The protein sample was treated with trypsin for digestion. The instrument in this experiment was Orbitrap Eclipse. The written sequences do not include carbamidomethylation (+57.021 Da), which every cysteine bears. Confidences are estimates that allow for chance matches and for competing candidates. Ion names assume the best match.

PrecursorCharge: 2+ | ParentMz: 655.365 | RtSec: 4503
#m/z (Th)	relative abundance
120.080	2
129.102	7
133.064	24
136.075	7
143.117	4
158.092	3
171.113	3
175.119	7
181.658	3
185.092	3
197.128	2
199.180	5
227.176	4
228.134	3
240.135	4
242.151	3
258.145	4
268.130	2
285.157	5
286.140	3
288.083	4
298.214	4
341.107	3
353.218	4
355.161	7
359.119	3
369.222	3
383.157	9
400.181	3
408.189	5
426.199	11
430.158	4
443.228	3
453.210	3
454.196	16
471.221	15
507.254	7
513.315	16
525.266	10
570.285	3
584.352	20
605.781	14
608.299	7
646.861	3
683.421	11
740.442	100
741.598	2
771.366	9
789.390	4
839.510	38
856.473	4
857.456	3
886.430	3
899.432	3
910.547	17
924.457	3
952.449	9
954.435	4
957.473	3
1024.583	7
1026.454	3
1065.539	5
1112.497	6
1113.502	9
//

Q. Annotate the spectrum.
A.
- 175.12: y1
- 513.32: y5
- 584.35: y6
- 683.42: y7
- 740.44: y8
- 839.51: y9
- 910.55: y10
- 1024.58: y11
- 286.14: b3
- 400.18: b4
- 471.22: b5
- 570.29: b6
- 158.09: y1-NH3
- 268.13: b3-H2O
- 383.16: b4-NH3
- 453.21: b5-H2O
- 454.20: b5-NH3
- 258.15: a3
- 443.23: a5
- 143.12: int. GL-CO
- 171.11: int. GL
- 228.13: int. LN
- 242.15: int. IAG
- 285.16: int. GLN
- 353.22: int. APIA

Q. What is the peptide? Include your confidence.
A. N[Deamidated]GLNAVGVAPIAGR [95%]

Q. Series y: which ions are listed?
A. y1, y5, y6, y7, y8, y9, y10 and y11.

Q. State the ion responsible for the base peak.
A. You are looking at y8 at m/z 740.442, which corresponds to the last 8 residues (GVAPIAGR), charge 1+.

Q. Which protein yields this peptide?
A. Sulfite reductase [ferredoxin] (sir, P9WJ03), residues 339 to 352.